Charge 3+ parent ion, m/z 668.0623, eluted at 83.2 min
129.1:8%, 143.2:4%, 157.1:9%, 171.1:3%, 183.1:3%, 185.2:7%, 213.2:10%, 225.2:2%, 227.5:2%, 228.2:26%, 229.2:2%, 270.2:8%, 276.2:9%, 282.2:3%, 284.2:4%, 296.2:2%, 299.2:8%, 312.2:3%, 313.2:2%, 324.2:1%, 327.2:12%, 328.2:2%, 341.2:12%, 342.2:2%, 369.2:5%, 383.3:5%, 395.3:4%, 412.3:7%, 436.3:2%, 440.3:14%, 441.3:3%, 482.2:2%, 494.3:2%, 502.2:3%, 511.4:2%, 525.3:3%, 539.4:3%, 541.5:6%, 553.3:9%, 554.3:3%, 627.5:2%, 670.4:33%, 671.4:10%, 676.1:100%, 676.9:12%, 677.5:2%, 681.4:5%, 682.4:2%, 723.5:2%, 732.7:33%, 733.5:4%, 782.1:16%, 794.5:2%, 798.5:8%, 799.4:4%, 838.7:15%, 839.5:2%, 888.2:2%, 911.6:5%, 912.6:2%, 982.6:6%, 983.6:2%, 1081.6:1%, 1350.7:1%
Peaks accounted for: {"276.2": "y(2)", "502.2": "y(4)", "670.4": "y(6)", "798.5": "y(7)", "911.6": "y(8)", "982.6": "y(9)", "1081.6": "y(10)", "541.5": "y(10)^2", "1350.7": "y(13)", "676.1": "y(13)^2", "732.7": "y(14)^2", "782.1": "y(15)^2", "838.7": "y(16)^2", "157.1": "b(2)", "228.2": "b(3)", "327.2": "b(4)", "440.3": "b(5)", "539.4": "b(6)", "270.2": "b(6)^2", "129.1": "a(2)", "299.2": "a(4)", "412.3": "a(5)", "441.3": "b(5) 13C", "671.4": "y(6) 13C", "912.6": "y(8) 13C", "983.6": "y(9) 13C"}
Rank 1: GVAVLVIPGDVALKPAPETR (almost certain, 99%)
Monoisotopic mass: 2001.1623 Da
Error: +1.4 ppm
Cleavages seen: 13 of 19
Protein: Pyruvate dehydrogenase [ubiquinone] (poxB, A0ABU5LSY9)
Position in protein: 153-172
Measured neutral mass: 2001.165 Da

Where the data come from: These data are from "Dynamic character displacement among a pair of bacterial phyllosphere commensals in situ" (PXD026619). The study covers Rhizobium sp. Leaf68 and Sphingomonas sp. Leaf257. Digestion enzyme: trypsin. The spectra come from Orbitrap Fusion, and fragmentation was by HCD. Expect fragment mass errors of up to 0.5 m/z.